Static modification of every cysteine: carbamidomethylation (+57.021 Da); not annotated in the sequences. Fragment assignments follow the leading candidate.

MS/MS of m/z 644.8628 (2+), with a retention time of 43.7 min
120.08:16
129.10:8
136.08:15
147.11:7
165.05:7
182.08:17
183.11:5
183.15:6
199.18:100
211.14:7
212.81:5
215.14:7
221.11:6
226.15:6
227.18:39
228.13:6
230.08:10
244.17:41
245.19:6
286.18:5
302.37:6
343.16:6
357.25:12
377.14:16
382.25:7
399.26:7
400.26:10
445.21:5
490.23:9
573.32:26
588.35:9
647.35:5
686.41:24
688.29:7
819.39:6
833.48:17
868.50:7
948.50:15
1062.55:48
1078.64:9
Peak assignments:
199.18 → a2
1062.55 → y9
244.17 → y2
227.18 → b2
573.32 → y5
686.41 → y6
833.48 → y7
120.08 → Imm-F
377.14 → int NDF
948.50 → y8
357.25 → y3
230.08 → int ND
490.23 → int LNDF
129.10 → y1-H2O
211.14 → int LP
147.11 → y1
183.15 → int LP-CO
226.15 → y2-H2O
228.13 → int LN
343.16 → int LND
Sequence: LLNDFISELPK
Match confidence: 0.99
PTMs: none
Error: +2.8 ppm
Cleavages seen: 8 of 10
Precursor neutral mass: 1287.711 Da

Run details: Origin (species): Legionella pneumophila. The study asks how transmembrane-domain effectors of Legionella pneumophila are secreted by the type IVb (Dot/Icm) secretion system. Bacterial crude membranes were separated on a sucrose density gradient into 12 fractions, and fractions were analysed by in-gel digestion and LC-MS/MS to profile effector localisation. Some inner membrane samples were urea-extracted before analysis. Digestion: trypsin. Instrument and fragmentation method: Q Exactive, HCD.